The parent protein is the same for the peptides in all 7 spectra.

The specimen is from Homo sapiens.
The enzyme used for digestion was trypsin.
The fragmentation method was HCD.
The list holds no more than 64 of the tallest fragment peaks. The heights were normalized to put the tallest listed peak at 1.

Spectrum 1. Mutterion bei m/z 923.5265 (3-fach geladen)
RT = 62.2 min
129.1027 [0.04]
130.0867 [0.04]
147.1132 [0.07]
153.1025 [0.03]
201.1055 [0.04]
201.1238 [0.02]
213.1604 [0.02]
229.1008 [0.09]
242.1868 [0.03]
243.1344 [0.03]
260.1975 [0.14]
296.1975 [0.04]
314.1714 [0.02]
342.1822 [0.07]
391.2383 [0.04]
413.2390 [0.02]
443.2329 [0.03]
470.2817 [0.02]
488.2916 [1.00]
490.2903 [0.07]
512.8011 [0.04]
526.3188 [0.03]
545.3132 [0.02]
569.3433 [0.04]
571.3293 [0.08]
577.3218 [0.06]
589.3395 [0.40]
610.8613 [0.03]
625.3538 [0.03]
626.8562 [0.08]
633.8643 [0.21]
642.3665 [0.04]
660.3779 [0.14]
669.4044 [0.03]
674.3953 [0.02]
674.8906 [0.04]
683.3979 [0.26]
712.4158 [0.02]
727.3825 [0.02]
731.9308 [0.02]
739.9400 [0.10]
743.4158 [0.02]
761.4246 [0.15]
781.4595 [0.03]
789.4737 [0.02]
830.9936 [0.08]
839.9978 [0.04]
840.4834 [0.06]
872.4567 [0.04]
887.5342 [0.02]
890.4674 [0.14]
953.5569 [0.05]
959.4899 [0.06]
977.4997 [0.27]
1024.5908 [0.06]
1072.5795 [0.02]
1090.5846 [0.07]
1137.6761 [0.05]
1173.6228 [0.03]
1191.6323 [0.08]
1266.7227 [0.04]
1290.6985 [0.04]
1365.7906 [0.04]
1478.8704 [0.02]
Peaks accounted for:
- y1-H2O, 129.1027
- y1-NH3, 130.0867
- y1, 147.1132
- int(PM-CO), 201.1055
- b2, 201.1238
- int(VI), 213.1604
- int(PM), 229.1008
- y2-H2O, 242.1868
- int(LE), 243.1344
- y2, 260.1975
- int(ALE), 314.1714
- y3, 391.2383
- int(ALEV), 413.2390
- int(TPML), 443.2329
- y4-H2O, 470.2817
- y4, 488.2916
- b9++, 512.8011
- b10++, 569.3433
- y5-H2O, 571.3293
- y5, 589.3395
- b11-NH3++, 625.3538
- b11++, 633.8643
- y6-H2O, 642.3665
- y6, 660.3779
- b12-H2O++, 674.3953
- b12-NH3++, 674.8906
- b12++, 683.3979
- b6, 712.4158
- b13++, 739.9400
- y7-H2O, 743.4158
- y7, 761.4246
- b14++, 789.4737
- b15-H2O++, 830.9936
- b15++, 839.9978
- y8-H2O, 872.4567
- b16-H2O++, 887.5342
- y8, 890.4674
- b8, 953.5569
- y9-H2O, 959.4899
- y9, 977.4997
- b9, 1024.5908
- y10-H2O, 1072.5795
- y10, 1090.5846
- b10, 1137.6761
- y11-H2O, 1173.6228
- y11, 1191.6323
- b11, 1266.7227
- y12, 1290.6985
- b12, 1365.7906
- b13, 1478.8704
Proposed sequence: LSNLQRQLALEVIVTLSETATPMLK 98%

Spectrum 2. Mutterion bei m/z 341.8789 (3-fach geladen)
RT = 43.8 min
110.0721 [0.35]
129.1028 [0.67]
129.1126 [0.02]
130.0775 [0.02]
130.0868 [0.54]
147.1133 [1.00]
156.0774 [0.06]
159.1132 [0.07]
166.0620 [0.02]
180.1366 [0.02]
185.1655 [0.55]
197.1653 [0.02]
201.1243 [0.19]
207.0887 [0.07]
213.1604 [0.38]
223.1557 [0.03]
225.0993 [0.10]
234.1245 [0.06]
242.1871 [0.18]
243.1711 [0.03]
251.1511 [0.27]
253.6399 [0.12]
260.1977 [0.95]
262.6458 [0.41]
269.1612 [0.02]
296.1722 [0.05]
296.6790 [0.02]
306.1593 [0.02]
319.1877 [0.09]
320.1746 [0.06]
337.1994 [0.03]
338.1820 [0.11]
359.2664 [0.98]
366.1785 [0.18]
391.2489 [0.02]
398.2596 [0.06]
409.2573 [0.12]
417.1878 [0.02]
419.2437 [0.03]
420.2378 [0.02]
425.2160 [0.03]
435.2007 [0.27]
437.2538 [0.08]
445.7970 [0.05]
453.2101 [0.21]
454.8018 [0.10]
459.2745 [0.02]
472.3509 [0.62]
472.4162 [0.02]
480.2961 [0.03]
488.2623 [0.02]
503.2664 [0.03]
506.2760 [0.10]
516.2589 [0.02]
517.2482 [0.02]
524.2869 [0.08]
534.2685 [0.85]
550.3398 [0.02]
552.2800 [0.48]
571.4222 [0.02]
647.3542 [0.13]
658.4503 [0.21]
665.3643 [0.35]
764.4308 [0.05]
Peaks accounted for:
- imm H, 110.0721
- y1-H2O, 129.1028
- y1-NH3, 130.0868
- y1, 147.1133
- y3++, 180.1366
- int(VL-CO), 185.1655
- a2, 201.1243
- int(HS-H2O), 207.0887
- int(VL), 213.1604
- int(LH-CO), 223.1557
- int(HS), 225.0993
- y2-H2O, 242.1871
- y2-NH3, 243.1711
- int(LH), 251.1511
- y2, 260.1977
- a3, 338.1820
- y3, 359.2664
- b3, 366.1785
- y7++, 398.2596
- a4, 425.2160
- b4-H2O, 435.2007
- int(LHSV), 437.2538
- y8-H2O++, 445.7970
- b4, 453.2101
- y8++, 454.8018
- y4, 472.3509
- a5, 524.2869
- b5-H2O, 534.2685
- b5, 552.2800
- y5, 571.4222
- b6-H2O, 647.3542
- y6, 658.4503
- b6, 665.3643
- b7, 764.4308
Proposed sequence: N(deam)LHSVLVIK 99%

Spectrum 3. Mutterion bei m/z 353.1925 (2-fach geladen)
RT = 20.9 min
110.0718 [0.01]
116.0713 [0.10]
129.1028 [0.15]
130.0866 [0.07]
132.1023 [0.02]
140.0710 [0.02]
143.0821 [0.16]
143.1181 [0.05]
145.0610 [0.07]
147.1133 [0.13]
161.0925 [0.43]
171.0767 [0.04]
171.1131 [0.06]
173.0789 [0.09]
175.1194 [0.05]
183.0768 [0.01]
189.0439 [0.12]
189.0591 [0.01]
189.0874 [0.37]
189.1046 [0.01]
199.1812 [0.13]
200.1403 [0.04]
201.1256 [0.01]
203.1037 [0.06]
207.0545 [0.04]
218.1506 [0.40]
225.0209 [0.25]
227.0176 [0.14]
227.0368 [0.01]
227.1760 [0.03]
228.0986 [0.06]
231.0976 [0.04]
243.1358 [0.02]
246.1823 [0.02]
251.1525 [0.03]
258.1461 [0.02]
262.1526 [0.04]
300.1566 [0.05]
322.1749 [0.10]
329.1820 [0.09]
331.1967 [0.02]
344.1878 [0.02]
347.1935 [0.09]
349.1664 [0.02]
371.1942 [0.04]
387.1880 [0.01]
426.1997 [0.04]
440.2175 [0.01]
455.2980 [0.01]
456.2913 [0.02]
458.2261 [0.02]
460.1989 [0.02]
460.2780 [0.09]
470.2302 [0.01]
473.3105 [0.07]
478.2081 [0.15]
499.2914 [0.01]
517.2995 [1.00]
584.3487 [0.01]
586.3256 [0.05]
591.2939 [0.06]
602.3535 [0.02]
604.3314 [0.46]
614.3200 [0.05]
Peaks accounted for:
- y1-H2O, 129.1028
- y1-NH3, 130.0866
- int(GL-CO), 143.1181
- int(SG), 145.0610
- y1, 147.1133
- a2, 161.0925
- b2-H2O, 171.0767
- int(GL), 171.1131
- b2, 189.0874
- y2-H2O, 200.1403
- y2-NH3, 201.1256
- y2, 218.1506
- b3-H2O, 228.0986
- int(LE), 243.1358
- int(SGL), 258.1461
- int(GLE), 300.1566
- y3-H2O, 329.1820
- parent-H2O++, 344.1878
- y3, 347.1935
- int(GLEA), 371.1942
- int(SGLE), 387.1880
- y4, 460.2780
- b5-H2O, 470.2302
- y5-H2O, 499.2914
- y5, 517.2995
- y6-H2O, 586.3256
- y6, 604.3314
Proposed sequence: TSGLEAK 99%

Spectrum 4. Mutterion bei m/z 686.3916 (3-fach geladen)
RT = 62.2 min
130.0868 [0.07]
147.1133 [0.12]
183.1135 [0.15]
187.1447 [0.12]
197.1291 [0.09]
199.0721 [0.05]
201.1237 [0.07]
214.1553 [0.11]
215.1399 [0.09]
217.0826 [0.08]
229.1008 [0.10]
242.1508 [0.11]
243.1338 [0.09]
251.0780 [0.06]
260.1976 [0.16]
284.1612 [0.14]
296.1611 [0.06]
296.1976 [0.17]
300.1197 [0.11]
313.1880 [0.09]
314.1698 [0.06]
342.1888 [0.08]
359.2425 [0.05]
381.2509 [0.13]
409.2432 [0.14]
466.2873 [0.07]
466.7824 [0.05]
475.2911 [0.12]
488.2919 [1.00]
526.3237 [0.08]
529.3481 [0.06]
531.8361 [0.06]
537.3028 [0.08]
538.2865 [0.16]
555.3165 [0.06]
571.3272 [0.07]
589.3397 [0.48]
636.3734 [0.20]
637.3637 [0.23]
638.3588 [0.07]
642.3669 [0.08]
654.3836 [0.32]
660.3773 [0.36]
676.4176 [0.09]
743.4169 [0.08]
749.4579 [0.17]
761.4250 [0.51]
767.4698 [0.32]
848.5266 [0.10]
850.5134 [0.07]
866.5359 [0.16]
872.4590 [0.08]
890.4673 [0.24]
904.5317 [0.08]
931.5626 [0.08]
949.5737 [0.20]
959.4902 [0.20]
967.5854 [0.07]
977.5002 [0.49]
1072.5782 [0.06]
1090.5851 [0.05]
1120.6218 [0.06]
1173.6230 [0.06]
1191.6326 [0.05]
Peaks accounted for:
- y1-NH3, 130.0868
- y1, 147.1133
- int(VT-H2O), 183.1135
- int(TL-CO), 187.1447
- int(TL-H2O), 197.1291
- int(SE-H2O), 199.0721
- int(VT), 201.1237
- a2, 214.1553
- int(TL), 215.1399
- int(SE), 217.0826
- int(PM), 229.1008
- b2, 242.1508
- int(LE), 243.1338
- y2, 260.1976
- b3-NH3, 296.1611
- b3, 313.1880
- int(ALE), 314.1698
- b4-NH3, 409.2432
- y4, 488.2919
- b5-H2O, 537.3028
- b5-NH3, 538.2865
- b5, 555.3165
- y5-H2O, 571.3272
- y5, 589.3397
- b6-H2O, 636.3734
- b6-NH3, 637.3637
- y6-H2O, 642.3669
- b6, 654.3836
- y6, 660.3773
- y7-H2O, 743.4169
- b7-H2O, 749.4579
- y7, 761.4250
- b7, 767.4698
- b8-H2O, 848.5266
- b8, 866.5359
- y8-H2O, 872.4590
- y8, 890.4673
- b9-H2O, 949.5737
- y9-H2O, 959.4902
- b9, 967.5854
- y9, 977.5002
- y10-H2O, 1072.5782
- y10, 1090.5851
- y11-H2O, 1173.6230
- y11, 1191.6326
Proposed sequence: QLALEVIVTLSETATPMLK 99%

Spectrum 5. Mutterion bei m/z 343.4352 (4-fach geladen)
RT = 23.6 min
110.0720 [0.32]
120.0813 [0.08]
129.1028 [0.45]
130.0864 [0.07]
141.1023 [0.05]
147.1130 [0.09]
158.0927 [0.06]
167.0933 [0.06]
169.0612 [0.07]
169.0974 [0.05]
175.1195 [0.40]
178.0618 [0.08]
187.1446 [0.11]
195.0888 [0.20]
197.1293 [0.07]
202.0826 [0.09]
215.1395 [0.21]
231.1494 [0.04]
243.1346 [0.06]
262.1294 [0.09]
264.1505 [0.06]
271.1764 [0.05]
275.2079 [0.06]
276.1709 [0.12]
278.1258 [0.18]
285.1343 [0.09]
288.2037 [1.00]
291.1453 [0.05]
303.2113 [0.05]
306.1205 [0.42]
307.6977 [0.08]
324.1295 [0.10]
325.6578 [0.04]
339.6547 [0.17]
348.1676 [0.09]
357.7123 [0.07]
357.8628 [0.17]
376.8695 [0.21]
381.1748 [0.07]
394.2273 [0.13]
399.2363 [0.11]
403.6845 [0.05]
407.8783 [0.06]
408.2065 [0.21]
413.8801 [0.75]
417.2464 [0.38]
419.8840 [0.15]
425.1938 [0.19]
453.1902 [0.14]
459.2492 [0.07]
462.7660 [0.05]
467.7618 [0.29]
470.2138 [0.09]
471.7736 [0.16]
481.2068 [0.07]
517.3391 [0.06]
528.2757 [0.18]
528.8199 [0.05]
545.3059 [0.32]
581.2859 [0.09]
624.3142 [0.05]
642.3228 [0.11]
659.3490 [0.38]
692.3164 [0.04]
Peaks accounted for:
- imm H, 110.0720
- imm F, 120.0813
- y1-NH3, 158.0927
- int(GH-CO), 167.0933
- y1, 175.1195
- int(GH), 195.0888
- a2, 215.1395
- b2, 243.1346
- y4-H2O++, 264.1505
- y2-NH3, 271.1764
- int(FK), 276.1709
- int(HF), 285.1343
- y2, 288.2037
- int(EGH-H2O), 306.1205
- int(EGH), 324.1295
- y8+++, 357.8628
- y9+++, 376.8695
- y6++, 394.2273
- y3-H2O, 399.2363
- y3, 417.2464
- y10+++, 419.8840
- y7-NH3++, 459.2492
- y7++, 467.7618
- y4-NH3, 528.2757
- y4, 545.3059
- y5-NH3, 642.3228
- y5, 659.3490
Proposed sequence: LEGHFKNQELR 99%

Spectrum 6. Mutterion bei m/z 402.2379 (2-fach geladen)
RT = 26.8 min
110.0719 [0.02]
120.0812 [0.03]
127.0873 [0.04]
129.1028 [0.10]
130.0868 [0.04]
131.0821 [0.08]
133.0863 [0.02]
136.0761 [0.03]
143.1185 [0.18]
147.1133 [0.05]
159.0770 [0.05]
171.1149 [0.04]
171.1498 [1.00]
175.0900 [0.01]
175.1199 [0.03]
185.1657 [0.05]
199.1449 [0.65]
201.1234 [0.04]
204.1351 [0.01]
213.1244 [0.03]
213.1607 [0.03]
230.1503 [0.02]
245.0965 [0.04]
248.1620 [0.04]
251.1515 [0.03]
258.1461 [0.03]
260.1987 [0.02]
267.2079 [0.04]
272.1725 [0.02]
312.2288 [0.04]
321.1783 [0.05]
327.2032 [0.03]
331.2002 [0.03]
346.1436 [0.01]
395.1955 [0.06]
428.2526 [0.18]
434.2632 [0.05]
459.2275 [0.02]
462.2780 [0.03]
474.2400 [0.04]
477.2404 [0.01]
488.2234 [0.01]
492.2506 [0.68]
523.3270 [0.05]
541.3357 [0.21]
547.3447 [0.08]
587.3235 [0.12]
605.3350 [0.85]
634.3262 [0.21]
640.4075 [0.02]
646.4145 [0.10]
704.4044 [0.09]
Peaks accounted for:
- y1-H2O, 129.1028
- y1-NH3, 130.0868
- y1, 147.1133
- a2, 171.1498
- int(VL-CO), 185.1657
- b2, 199.1449
- int(VL), 213.1607
- y2-H2O, 230.1503
- int(PM(ox)), 245.0965
- y2, 248.1620
- b3, 312.2288
- y3-CH4SO, 331.2002
- int(PM(ox)T), 346.1436
- y3, 395.1955
- y4-CH4SO, 428.2526
- int(LPM(ox)T), 459.2275
- y4-H2O, 474.2400
- y4, 492.2506
- y5-CH4SO, 541.3357
- y5-H2O, 587.3235
- y5, 605.3350
- y6-CH4SO, 640.4075
- y6, 704.4044
Proposed sequence: VVLPM(ox)TK 99%

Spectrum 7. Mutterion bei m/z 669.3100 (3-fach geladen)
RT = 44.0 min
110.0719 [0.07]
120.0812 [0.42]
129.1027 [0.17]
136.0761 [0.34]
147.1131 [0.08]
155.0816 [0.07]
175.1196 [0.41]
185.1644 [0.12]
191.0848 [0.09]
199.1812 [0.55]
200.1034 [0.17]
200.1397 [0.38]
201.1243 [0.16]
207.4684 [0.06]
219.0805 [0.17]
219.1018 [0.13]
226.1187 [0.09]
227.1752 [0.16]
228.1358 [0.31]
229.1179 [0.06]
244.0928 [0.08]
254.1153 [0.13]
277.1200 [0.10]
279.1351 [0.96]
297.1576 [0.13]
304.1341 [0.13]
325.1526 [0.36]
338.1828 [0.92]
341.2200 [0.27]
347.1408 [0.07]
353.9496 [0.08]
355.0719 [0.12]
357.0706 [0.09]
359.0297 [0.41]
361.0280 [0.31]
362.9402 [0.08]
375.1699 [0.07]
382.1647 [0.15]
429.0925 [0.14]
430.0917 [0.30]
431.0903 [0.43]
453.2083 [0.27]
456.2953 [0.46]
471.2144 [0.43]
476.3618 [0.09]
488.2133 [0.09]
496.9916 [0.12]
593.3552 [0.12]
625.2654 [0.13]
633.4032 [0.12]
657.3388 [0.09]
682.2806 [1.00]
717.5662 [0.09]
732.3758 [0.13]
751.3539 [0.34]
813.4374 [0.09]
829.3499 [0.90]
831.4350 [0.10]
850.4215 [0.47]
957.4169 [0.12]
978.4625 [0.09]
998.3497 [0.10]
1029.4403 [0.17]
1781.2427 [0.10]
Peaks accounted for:
- imm F, 120.0812
- imm Y, 136.0761
- y1, 175.1196
- int(M(ox)A-CO), 191.0848
- b2, 200.1034
- int(M(ox)A), 219.0805
- int(GLG), 228.1358
- b3-NH3, 254.1153
- int(GVM(ox)), 304.1341
- b4-NH3, 325.1526
- y2, 338.1828
- int(M(ox)AQ), 347.1408
- int(GVM(ox)A), 375.1699
- y3, 453.2083
- b5-NH3, 488.2133
- y5, 625.2654
- b7-H2O, 657.3388
- y6, 682.2806
- b8, 732.3758
- y14++, 751.3539
- b9-H2O, 813.4374
- y7, 829.3499
- b9, 831.4350
- y8, 957.4169
- b10, 978.4625
Proposed sequence: QAAAYGLGVM(ox)AQFGGDDYR 99%

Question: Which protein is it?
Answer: Ran-binding protein 6 (RANBP6, O60518).

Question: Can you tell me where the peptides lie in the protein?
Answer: LSNLQRQLALEVIVTLSETATPMLK (279-303), QLALEVIVTLSETATPMLK (285-303), VVLPMTK (362-368), NLHSVLVIK (496-504), TSGLEAK (680-686), LEGHFKNQELR (809-819), QAAAYGLGVMAQFGGDDYR (931-949).

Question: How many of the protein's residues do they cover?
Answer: In residues: 78 of 1105, or 7%.